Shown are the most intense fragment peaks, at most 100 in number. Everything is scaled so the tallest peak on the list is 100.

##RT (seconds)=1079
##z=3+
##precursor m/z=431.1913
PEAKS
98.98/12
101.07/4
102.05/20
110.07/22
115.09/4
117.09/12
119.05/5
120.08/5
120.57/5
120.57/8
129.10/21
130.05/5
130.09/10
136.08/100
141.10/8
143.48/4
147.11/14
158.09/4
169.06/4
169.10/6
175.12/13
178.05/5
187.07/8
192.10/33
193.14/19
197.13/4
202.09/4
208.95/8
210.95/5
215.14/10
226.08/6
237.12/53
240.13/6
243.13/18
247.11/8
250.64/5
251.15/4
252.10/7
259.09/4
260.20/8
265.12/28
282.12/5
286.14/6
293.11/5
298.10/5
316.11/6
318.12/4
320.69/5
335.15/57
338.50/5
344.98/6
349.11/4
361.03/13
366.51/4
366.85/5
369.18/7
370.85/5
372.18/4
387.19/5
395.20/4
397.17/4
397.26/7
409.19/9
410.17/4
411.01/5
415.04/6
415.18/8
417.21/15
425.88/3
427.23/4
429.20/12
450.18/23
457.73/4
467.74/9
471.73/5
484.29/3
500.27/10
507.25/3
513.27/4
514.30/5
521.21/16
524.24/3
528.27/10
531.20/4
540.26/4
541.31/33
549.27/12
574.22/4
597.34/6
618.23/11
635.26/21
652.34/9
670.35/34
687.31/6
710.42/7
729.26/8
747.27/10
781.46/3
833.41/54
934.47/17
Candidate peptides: {"IEEGVENADC[+57.0215]R": "99%"}
Elemental formula: C50H82N16O22S
Calculated mass: 1290.5510 Da
Precursor error: +0.8 ppm
Share of listed intensity explained: 22%
Cleavages seen: 9 of 10
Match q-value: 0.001
Protein's organism: Caenorhabditis elegans
Neutral mass: 1290.552 Da
What each peak is: {"102.05": "E immonium", "158.09": "y1-NH3", "175.12": "y1", "215.14": "a2", "243.13": "b2", "318.12": "y2-NH3", "335.15": "y2", "372.18": "b3", "429.20": "b4", "450.18": "y3", "500.27": "a5", "521.21": "y4", "528.27": "b5", "618.23": "y5-NH3", "635.26": "y5", "747.27": "y6-NH3"}

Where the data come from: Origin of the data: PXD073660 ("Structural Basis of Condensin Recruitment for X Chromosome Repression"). The sample comes from Caenorhabditis elegans. Sample conditions: treatment: BS3 cross-linking; dose: 0.5 mM BS3; extract: in-gel trypsin digest of cross-linked bands. Cleavage enzyme: trypsin. The experiment used Orbitrap Ascend as its mass spectrometer.